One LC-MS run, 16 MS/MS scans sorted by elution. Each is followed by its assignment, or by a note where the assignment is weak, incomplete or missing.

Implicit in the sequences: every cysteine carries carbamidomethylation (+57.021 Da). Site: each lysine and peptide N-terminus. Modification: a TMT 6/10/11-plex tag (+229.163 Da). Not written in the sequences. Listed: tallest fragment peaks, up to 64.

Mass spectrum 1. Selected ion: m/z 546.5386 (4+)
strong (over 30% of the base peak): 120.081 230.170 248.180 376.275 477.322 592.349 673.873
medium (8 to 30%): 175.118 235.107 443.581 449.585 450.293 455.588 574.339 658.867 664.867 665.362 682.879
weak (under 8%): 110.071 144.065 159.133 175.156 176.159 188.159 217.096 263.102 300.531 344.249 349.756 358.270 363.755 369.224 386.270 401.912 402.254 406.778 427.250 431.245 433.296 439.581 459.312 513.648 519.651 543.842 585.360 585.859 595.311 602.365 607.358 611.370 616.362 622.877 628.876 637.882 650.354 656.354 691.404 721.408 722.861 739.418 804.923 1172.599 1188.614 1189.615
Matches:
1) RKS[Phospho]STSGSDFDTK 85%
2) RKSS[Phospho]TSGSDFDTK 10%
The doubt is over which residue is modified.
Chemical formula: C81[13C]12H155N21[15N]3O33P
Intensity explained: 59%
Fragment assignments, taking the likeliest candidate: Imm-F 120.081, whole tag 230.170, internal DF-CO 235.107, internal DF 263.102, b2-NH3²⁺ 363.755, y1 376.275, b1 386.270, b3-H3PO4²⁺ 406.778, b4-H3PO4²⁺ 450.293, y2-H2O 459.312, y2 477.322, y3-H2O 574.339, y3 592.349, b8-H3PO4²⁺ 616.362, b9-H3PO4²⁺ 673.873, y4-H2O 721.408, b9²⁺ 722.861, y4 739.418, b11-H3PO4²⁺ 804.923

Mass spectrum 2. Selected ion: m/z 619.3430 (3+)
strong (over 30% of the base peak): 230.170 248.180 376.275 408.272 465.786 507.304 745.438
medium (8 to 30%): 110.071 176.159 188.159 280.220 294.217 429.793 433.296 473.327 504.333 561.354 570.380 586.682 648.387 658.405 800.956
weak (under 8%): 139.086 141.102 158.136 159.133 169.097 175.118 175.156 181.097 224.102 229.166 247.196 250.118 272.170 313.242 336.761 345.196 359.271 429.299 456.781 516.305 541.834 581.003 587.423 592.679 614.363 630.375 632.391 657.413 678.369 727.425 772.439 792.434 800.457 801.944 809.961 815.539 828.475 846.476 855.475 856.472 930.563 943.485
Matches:
1) KLDDT[Phospho]PSGAGK 99%
Chemical formula: C69[13C]12H138N16[15N]3O27P
Intensity explained: 53%
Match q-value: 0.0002
Fragment assignments: whole tag 230.170, b1²⁺ 294.217, y1 376.275, b3²⁺ 408.272, y2 433.296, b4-H2O²⁺ 456.781, b4²⁺ 465.786, y3 504.333, b5-H3PO4²⁺ 507.304, y4 561.354, p-H3PO4³⁺ 586.682, b1 587.423, y5-H2O 630.375, y5 648.387, y6-H2O 727.425, y6 745.438, b3 815.539, y7-H3PO4 828.475, b4 930.563

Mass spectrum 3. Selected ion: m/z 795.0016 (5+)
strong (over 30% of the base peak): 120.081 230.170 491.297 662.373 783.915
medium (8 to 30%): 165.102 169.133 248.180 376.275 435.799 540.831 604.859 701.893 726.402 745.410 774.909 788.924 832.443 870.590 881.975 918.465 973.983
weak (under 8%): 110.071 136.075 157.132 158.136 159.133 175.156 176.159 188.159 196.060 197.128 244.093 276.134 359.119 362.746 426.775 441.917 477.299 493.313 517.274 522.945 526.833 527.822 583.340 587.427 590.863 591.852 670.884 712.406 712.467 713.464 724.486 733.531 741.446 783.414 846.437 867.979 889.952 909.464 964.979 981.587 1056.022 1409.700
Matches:
1) KHQEVQDQDPVFQGSDSSGYQS[Phospho]DHKK 95%
Chemical formula: C157[13C]16H269N42[15N]4O58P
Intensity explained: 79%
Fragment assignments: Imm-H 110.071, Imm-F 120.081, Imm-Y 136.075, internal PV-CO 169.133, internal PV 197.128, whole tag 230.170, internal QD 244.093, internal FQ 276.134, internal DQD 359.119, b2²⁺ 362.746, y1 376.275, b3²⁺ 426.775, y3²⁺ 435.799, b7³⁺ 441.917, b4²⁺ 491.297, y4²⁺ 493.313, b9³⁺ 522.945, y5-H3PO4²⁺ 527.822, b5²⁺ 540.831, b1 587.427, y6-H3PO4²⁺ 591.852, b6²⁺ 604.859, b7²⁺ 662.373, y8-H3PO4²⁺ 701.893, b2 724.486, b8²⁺ 726.402, y2 733.531, y9-H3PO4²⁺ 745.410, b9-H2O²⁺ 774.909, b9²⁺ 783.915, y10-H3PO4²⁺ 788.924, b10²⁺ 832.443, y11-H3PO4²⁺ 846.437, y3 870.590, b11²⁺ 881.975, y12-H3PO4²⁺ 889.952, y13-H3PO4²⁺ 918.465, b4 981.587, y15-H3PO4²⁺ 1056.022

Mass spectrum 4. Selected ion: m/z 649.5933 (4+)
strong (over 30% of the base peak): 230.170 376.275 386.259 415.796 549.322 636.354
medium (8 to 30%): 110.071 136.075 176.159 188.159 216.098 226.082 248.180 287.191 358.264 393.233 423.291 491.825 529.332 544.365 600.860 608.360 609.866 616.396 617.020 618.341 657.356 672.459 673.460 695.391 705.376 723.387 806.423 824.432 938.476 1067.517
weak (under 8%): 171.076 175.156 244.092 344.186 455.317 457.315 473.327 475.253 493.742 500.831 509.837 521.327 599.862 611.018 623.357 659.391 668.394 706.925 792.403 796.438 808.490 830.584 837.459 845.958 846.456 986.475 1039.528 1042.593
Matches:
1) GVYSSTNELTTDST[Phospho]PKK 80%
2) GVYSSTNELTT[Phospho]DSTPKK 5%
3) GVYSSTNELT[Phospho]TDSTPKK 5%
4) GVYSSTNELTTDS[Phospho]TPKK 5%
The doubt is over which residue is modified.
Fragment assignments, taking the likeliest candidate: Imm-Y 136.075, internal TN 216.098, internal NE-H2O 226.082, whole tag 230.170, internal NE 244.092, b1 287.191, a2 358.264, y1 376.275, b2 386.259, y3²⁺ 415.796, internal PK 455.317, y4-H3PO4²⁺ 457.315, y5-H3PO4²⁺ 500.831, a3 521.327, b3 549.322, a4 608.360, b4-H2O 618.341, b4 636.354, y8-H3PO4²⁺ 659.391, a5 695.391, b5-H2O 705.376, b5 723.387, a6 796.438, b6-H2O 806.423, b6 824.432, y3 830.584, b7 938.476, a8 1039.528, b8 1067.517

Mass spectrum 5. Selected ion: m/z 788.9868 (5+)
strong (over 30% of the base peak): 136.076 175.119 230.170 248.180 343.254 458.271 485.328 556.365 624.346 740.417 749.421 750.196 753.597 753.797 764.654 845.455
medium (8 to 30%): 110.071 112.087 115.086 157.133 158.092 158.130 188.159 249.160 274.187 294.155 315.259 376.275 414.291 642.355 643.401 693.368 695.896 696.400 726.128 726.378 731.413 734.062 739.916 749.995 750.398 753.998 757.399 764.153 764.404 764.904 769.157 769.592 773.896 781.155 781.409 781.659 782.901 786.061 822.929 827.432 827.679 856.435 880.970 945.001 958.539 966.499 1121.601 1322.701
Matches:
1) IAAASSDLYLRPGSEQPGRPGSHGYVRS[Phospho]PS[Phospho]PSVR 55%
2) IAAASSDLYLRPGS[Phospho]EQPGRPGSHGYVRSPS[Phospho]PSVR 10%
3) IAAASSDLYLRPGSEQPGRPGS[Phospho]HGYVRSPS[Phospho]PSVR 5%
4) IAAASSDLYLRPGS[Phospho]EQPGRPGSHGYVRS[Phospho]PSPSVR 5%
The doubt is over which residue is modified.
Fragment assignments, taking the likeliest candidate: Imm-H 110.071, Imm-R-NH3 112.087, Imm-Y 136.076, y1-NH3 158.092, y1 175.119, whole tag 230.170, y2 274.187, a1 315.259, b1 343.254, b2 414.291, y4 458.271, b3 485.328, b4 556.365, y6-H3PO4 624.346, b5 643.401, b11²⁺ 695.896, b11²⁺+i 696.400, b7 845.455, b15²⁺ 880.970, b16²⁺ 945.001, b8 958.539, b9 1121.601

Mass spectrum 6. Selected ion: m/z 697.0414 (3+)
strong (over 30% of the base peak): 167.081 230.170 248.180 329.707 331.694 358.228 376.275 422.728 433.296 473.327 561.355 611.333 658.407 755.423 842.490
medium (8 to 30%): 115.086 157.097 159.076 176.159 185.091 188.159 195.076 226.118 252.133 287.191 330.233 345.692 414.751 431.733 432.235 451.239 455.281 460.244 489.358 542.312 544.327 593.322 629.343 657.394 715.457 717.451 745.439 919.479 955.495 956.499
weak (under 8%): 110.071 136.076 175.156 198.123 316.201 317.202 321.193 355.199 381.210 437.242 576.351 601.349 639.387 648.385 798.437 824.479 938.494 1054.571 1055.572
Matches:
1) GAPSSPAT[Phospho]GVLPSPQGK 80%
2) GAPSS[Phospho]PATGVLPSPQGK 20%
The doubt is over which residue is modified.
Fragment assignments, taking the likeliest candidate: internal GV 157.097, internal PS-H2O 167.081, internal PS 185.091, internal PQ-CO 198.123, internal PQ 226.118, whole tag 230.170, b1 287.191, y4-NH3²⁺ 321.193, y4²⁺ 329.707, a2 330.233, b2 358.228, y1 376.275, y2 433.296, b3 455.281, b4 542.312, y3-NH3 544.327, y3 561.355, a5 601.349, b5-H2O 611.333, b5 629.343, y4 658.407, y5 745.439, y6-H2O 824.479, y6 842.490

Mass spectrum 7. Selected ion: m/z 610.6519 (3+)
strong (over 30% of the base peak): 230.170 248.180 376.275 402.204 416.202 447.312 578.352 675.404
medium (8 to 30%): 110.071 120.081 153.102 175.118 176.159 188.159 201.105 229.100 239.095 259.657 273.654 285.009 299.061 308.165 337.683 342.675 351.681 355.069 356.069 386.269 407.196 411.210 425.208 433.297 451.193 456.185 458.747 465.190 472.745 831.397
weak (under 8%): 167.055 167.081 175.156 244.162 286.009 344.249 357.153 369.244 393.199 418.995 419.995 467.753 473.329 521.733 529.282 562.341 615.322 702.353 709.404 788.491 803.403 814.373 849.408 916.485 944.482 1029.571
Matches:
1) RCS[Phospho]SELLPMAK 98%
Chemical formula: C69[13C]8H135N18[15N]2O24PS2
Intensity explained: 52%
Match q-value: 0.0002
Fragment assignments: internal PM-CO 201.105, internal PM 229.100, whole tag 230.170, b2²⁺ 273.654, b3-H3PO4²⁺ 308.165, b4-H3PO4²⁺ 351.681, b3²⁺ 357.153, y1 376.275, b1 386.269, b5-H3PO4²⁺ 416.202, y2 447.312, b5-H2O²⁺ 456.185, b5²⁺ 465.190, b6-H3PO4²⁺ 472.745, b6²⁺ 521.733, y3 578.352, b3-H3PO4 615.322, y4 675.404, b4-H3PO4 702.353, y5 788.491, b5-H3PO4 831.397, b6-H3PO4 944.482

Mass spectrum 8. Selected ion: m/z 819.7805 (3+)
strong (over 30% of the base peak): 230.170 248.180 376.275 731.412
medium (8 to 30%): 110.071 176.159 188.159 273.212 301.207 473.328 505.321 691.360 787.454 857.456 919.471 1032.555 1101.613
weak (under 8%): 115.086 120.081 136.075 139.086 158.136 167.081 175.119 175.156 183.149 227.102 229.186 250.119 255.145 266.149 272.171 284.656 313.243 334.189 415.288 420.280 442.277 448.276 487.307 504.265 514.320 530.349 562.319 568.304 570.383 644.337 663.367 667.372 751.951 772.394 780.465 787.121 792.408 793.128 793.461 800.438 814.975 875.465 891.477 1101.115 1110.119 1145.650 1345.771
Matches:
1) AFGGEEVILKGS[Phospho]PEEK 99%
Chemical formula: C99[13C]12H181N21[15N]3O35P
Intensity explained: 57%
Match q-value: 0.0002
Fragment assignments: Imm-F 120.081, whole tag 230.170, a1 273.212, b1 301.207, y1 376.275, a2 420.280, b2 448.276, y2-H2O 487.307, y2 505.321, b4 562.319, a5 663.367, b5 691.360, y4 731.412, b10²⁺ 751.951, b11²⁺ 780.465, p-H3PO4³⁺ 787.121, p-H3PO4³⁺+i 787.454, y5-H3PO4 800.438, b12-H3PO4²⁺ 814.975, y6-H3PO4 857.456, a7 891.477, b7 919.471, b8 1032.555

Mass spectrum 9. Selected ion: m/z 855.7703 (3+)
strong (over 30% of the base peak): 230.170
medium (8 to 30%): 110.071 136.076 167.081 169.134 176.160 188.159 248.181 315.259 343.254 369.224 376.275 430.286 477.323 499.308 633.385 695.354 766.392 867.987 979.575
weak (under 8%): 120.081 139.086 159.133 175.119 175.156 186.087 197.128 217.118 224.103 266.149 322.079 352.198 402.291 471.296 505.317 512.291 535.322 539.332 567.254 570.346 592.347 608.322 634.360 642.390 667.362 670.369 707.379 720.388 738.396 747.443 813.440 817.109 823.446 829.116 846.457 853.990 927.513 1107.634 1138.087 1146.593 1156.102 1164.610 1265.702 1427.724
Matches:
1) LSS[Phospho]ATANALYSSNLRDDTK 80%
2) LSSAT[Phospho]ANALYSSNLRDDTK 15%
The doubt is over which residue is modified.
Fragment assignments, taking the likeliest candidate: Imm-Y 136.076, whole tag 230.170, a1 315.259, b1 343.254, y1 376.275, a2 402.291, b2 430.286, y2 477.323, b3-H3PO4 499.308, b4-H3PO4 570.346, y3 592.347, y4 707.379, y5-NH3 846.457, b8-H3PO4 927.513, y10 1427.724

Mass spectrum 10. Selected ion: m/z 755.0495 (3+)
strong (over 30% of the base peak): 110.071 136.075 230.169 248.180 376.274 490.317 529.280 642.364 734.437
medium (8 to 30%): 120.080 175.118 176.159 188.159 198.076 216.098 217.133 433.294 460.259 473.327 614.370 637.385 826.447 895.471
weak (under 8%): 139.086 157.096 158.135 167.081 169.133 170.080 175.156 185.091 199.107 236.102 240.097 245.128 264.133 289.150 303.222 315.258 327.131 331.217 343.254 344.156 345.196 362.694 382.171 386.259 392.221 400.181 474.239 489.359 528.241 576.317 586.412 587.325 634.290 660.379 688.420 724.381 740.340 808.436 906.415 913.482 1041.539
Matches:
1) TES[Phospho]LPSSQQYVPFGGK 98%
Chemical formula: C93[13C]8H158N21[15N]2O33P
Intensity explained: 64%
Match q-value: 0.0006
Fragment assignments: Imm-F 120.080, Imm-Y 136.075, internal PS-CO 157.096, internal PS-H2O 167.081, internal PS 185.091, internal SQ 216.098, internal PF-CO 217.133, whole tag 230.169, internal PF 245.128, a1 303.222, b1 331.217, internal SQQ 344.156, y1 376.274, internal PSSQ 400.181, y2 433.294, b2 460.259, y3 490.317, internal PSSQQ 528.241, b3-H3PO4 529.280, y4 637.385, b4-H3PO4 642.364, y5 734.437, b4 740.340, b6-H3PO4 826.447, b6-H2O 906.415, b7-H3PO4 913.482, b8-H3PO4 1041.539

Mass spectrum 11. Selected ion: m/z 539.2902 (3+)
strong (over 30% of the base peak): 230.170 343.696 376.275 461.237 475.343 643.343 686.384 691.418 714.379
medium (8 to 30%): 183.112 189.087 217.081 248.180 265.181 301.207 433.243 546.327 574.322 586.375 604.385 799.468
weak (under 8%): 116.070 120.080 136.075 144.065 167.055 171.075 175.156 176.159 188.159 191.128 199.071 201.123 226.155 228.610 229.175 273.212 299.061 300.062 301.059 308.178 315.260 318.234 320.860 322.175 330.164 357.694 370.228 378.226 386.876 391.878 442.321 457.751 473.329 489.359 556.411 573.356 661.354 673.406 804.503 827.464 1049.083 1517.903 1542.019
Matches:
1) ACLS[Phospho]ALSEVK 99%
Chemical formula: C61[13C]8H121N14[15N]2O23PS
Intensity explained: 65%
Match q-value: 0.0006
Fragment assignments: internal LS-H2O 183.112, internal SE-CO 189.087, internal SE-H2O 199.071, internal LS 201.123, internal SE 217.081, whole tag 230.170, a1 273.212, b1 301.207, internal LSE 330.164, y1 376.275, a2 433.243, b2 461.237, y2 475.343, a3 546.327, b3 574.322, y3-H2O 586.375, y3 604.385, b4-H3PO4 643.343, y4-H2O 673.406, y4 691.418, b5-H3PO4 714.379, y5 804.503, b6-H3PO4 827.464

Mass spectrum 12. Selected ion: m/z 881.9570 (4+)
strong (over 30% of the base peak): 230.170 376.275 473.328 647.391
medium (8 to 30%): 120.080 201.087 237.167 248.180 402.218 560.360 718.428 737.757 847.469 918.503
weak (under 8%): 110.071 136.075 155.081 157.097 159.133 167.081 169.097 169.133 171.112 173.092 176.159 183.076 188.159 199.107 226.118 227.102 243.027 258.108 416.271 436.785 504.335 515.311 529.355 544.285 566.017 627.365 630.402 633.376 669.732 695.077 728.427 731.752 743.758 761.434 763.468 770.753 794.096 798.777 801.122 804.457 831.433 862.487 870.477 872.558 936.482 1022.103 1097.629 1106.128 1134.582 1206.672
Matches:
1) GDLKSSKAS[Phospho]LGS[Phospho]LEGEAEAEASSPK 20%
2) GDLKSS[Phospho]KAS[Phospho]LGSLEGEAEAEASSPK 15%
3) GDLKS[Phospho]SKAS[Phospho]LGSLEGEAEAEASSPK 15%
4) GDLKS[Phospho]S[Phospho]KASLGSLEGEAEAEASSPK 15%
The doubt is over which residue is modified.
Fragment assignments, taking the likeliest candidate: internal LG 171.112, internal EA-CO 173.092, internal EA-H2O 183.076, internal EA 201.087, whole tag 230.170, y2²⁺ 237.167, internal GEA 258.108, y1 376.275, b2 402.218, b4²⁺ 436.785, y2 473.328, y3 560.360, y4 647.391, y5 718.428, y6 847.469, b4 872.558, y7 918.503

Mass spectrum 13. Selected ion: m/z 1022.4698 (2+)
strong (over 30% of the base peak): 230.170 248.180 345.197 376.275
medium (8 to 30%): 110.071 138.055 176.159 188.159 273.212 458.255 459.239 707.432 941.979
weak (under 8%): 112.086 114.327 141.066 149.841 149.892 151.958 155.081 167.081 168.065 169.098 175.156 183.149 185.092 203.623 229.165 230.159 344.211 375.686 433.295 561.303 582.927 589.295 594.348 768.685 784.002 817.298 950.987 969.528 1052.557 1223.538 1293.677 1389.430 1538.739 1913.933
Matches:
1) NNMT[Phospho]ASM[Oxidation]FDLSMK 65%
2) NNMTAS[Phospho]M[Oxidation]FDLSMK 25%
The doubt is over which residue is modified.
Fragment assignments, taking the likeliest candidate: whole tag 230.170, b1 344.211, y1 376.275, b2 458.255, a3 561.303, b3 589.295, y3 594.348, y4 707.432, y6 969.528, y7-CH4SO 1052.557

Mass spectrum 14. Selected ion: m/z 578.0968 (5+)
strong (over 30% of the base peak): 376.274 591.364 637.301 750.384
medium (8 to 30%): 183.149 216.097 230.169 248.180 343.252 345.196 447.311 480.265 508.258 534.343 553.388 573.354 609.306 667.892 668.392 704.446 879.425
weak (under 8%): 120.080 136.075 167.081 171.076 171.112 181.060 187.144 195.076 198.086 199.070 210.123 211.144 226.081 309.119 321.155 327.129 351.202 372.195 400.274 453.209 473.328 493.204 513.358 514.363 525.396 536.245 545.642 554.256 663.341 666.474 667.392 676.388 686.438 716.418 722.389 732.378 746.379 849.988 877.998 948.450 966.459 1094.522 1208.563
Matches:
1) DYEIESQNPLAS[Phospho]PTNTLLGSAK 75%
2) DYEIESQNPLASPTNT[Phospho]LLGSAK 15%
3) DYEIESQNPLASPT[Phospho]NTLLGSAK 10%
The doubt is over which residue is modified.
Fragment assignments, taking the likeliest candidate: Imm-Y 136.075, internal LG 171.112, internal PL-CO 183.149, internal SQ-H2O 198.086, internal PL 211.144, internal SQ 216.097, whole tag 230.169, b1 345.196, y1 376.274, y2 447.311, a2 480.265, b2 508.258, y3 534.343, y4-H2O 573.354, y4 591.364, a3 609.306, b3 637.301, y5-H2O 686.438, y5 704.446, a4 722.389, b4-H2O 732.378, b4 750.384, b5 879.425, b6-H2O 948.450, b6 966.459, b7 1094.522, b8 1208.563

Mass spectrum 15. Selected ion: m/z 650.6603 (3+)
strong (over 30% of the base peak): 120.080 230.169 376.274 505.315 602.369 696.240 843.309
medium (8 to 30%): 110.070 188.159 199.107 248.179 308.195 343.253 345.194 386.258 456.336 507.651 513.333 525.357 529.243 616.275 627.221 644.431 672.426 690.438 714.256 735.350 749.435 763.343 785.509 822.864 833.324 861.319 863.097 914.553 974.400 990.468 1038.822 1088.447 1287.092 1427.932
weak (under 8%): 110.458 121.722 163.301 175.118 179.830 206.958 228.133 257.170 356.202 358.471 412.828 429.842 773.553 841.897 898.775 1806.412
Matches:
1) DS[Phospho]DSFLNIFPEK 99%
Chemical formula: C80[13C]8H135N16[15N]2O29P
Intensity explained: 64%
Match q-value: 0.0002
Fragment assignments: Imm-F 120.080, internal LN 228.133, whole tag 230.169, b1 345.194, y1 376.274, y2 505.315, b3-H3PO4 529.243, y3 602.369, b4-H3PO4 616.275, b3 627.221, b4-H2O 696.240, b4 714.256, y4 749.435, b5-H3PO4 763.343, a5 833.324, b5-H2O 843.309, b5 861.319, b6 974.400, b7-H3PO4 990.468, b7 1088.447

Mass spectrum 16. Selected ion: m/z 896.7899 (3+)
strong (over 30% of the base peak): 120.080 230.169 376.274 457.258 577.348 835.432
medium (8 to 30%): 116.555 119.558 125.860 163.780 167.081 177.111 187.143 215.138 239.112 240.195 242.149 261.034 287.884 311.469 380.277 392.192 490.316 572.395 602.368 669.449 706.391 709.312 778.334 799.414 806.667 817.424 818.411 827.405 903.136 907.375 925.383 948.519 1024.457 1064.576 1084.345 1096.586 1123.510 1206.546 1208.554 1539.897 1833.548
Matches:
1) TGS[Phospho]PGSEVVTLQQFLEESNK 95%
Chemical formula: C108[13C]8H189N26[15N]2O42P
Intensity explained: 68%
Fragment assignments: Imm-F 120.080, internal TL-CO 187.143, internal TL 215.138, whole tag 230.169, internal LQ 242.149, y1 376.274, b3-H3PO4 457.258, y2 490.316, y3 577.348, y4 706.391, b5 709.312, b6-H2O 778.334, y5-H2O 817.424, y5-NH3 818.411, b7-H3PO4 827.405, y5 835.432, b7-H2O 907.375, b7 925.383, y6 948.519, b8 1024.457, b9 1123.510, b10-H2O 1206.546

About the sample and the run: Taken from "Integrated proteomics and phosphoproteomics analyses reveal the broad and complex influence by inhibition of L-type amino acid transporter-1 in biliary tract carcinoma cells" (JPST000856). The biological source of the sample is Homo sapiens. Proteolytic enzyme: trypsin. MS instrument: Q Exactive.